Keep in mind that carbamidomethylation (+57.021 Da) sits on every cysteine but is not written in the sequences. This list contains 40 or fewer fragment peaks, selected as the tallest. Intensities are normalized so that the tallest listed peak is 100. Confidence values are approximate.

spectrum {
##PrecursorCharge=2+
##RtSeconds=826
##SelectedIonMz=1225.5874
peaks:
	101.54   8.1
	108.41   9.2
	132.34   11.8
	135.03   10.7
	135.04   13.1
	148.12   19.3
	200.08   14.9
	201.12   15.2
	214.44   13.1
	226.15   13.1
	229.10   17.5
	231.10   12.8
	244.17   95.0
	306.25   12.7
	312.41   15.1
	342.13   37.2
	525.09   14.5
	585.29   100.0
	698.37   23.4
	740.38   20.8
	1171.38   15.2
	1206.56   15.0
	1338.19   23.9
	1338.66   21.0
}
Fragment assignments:
201.12 → b2
229.10 → internal PM
244.17 → y2
342.13 → internal PED
585.29 → y5
698.37 → y6
1206.56 → y10
First choice: LSSTADTPMLAGVSEYELPEDPK
Estimated probability: 0.60
Runners-up: nothing close
Observed mass: 2449.160 Da

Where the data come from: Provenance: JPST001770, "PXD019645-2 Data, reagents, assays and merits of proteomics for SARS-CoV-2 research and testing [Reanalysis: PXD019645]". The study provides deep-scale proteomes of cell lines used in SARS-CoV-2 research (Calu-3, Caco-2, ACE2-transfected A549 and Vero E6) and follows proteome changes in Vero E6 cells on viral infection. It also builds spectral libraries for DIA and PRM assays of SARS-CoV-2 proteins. The digestion used trypsin. Instrument used: Orbitrap Fusion Lumos.